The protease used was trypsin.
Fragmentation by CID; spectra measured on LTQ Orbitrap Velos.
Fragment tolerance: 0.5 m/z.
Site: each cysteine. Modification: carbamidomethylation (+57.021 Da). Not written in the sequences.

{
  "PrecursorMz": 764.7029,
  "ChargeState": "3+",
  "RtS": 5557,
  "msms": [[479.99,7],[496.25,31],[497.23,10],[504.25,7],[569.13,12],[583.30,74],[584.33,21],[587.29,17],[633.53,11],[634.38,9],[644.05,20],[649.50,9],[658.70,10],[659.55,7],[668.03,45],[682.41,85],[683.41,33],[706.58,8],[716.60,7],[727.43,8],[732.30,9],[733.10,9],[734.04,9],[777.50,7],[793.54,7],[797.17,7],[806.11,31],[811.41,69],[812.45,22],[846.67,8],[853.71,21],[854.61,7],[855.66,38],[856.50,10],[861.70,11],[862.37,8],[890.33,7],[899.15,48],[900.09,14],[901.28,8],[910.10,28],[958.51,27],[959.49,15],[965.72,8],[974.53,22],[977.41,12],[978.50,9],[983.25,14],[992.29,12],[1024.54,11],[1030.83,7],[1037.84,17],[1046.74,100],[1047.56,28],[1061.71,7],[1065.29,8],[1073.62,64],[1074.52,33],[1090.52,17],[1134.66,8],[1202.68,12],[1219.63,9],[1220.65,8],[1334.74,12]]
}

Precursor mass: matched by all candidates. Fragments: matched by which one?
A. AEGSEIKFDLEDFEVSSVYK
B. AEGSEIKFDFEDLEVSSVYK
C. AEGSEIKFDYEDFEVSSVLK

Answer: A

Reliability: high
Fragment annotation:
m/z 1046.74: y18 2+
m/z 682.41: y6
m/z 583.30: y5
m/z 811.41: y7
m/z 1073.62: b19 2+ or y9
m/z 899.15: b16 2+
m/z 668.03: b12 2+
m/z 855.66: b15 2+
m/z 683.41: y6 iso1
m/z 806.11: b14 2+
m/z 496.25: y4
m/z 910.10: y15 2+
m/z 958.51: y8
m/z 812.45: y7 iso1
m/z 974.53: y16 2+
m/z 853.71: y14 2+
m/z 584.33: y5 iso1
m/z 1090.52: b10
m/z 587.29: b6
m/z 992.29: b18 2+
m/z 1334.74: b12
m/z 977.41: b9
m/z 1202.68: y10
m/z 497.23: y4 iso1
m/z 978.50: b9 iso1
m/z 1219.63: b11
m/z 649.50: y11-H2O 2+
m/z 732.30: b13-H2O 2+
m/z 1220.65: b11 iso1
m/z 965.72: y16-H2O 2+
m/z 862.37: b8
m/z 479.99: y8 2+
m/z 793.54: y7-H2O